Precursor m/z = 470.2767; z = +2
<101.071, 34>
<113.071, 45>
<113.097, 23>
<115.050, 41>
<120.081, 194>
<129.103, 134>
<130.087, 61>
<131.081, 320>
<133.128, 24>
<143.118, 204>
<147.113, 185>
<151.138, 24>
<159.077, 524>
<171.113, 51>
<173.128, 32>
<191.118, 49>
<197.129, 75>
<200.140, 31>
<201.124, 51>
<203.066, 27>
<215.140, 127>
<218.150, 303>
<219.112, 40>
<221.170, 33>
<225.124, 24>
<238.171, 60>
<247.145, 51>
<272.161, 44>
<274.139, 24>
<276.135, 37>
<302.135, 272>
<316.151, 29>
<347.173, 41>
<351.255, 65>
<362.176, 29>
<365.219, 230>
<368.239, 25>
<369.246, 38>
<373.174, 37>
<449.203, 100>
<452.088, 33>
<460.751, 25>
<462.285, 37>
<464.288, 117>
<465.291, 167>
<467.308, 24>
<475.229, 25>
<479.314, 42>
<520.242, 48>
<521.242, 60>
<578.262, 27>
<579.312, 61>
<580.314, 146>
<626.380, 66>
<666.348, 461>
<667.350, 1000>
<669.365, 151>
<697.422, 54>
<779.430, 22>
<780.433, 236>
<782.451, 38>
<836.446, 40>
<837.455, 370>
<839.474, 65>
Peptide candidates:
1. ELAFQISK(+4) | probable, 90%
Modifications: a SILAC label on K8
Elemental formula: C43H66[2H]4N10O13
Calculated mass: 938.5375 Da
Intensity explained: 11%
Cleavages seen: 6 of 7
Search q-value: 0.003
Residues the ladder does not order: E1-L2
Ions assigned:
151.138  y1
238.171  y2
351.255  y3
479.314  y4
626.380  y5
697.422  y6
133.128  y1-H2O
462.285  y4-NH3
225.124  b2-H2O
215.140  a2
101.071  imm Q
120.081  imm F

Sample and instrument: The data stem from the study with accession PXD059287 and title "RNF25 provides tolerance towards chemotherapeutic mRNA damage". Species sampled: Homo sapiens. Experimental condition: strain: HAP1; material: cells; dose: 5 µM; time: 4 hours; extract: diGly (ubiquitin remnant) peptide enrichment. Protein digestion was performed with trypsin. Precursors were fragmented using HCD; instrument: Q Exactive Plus.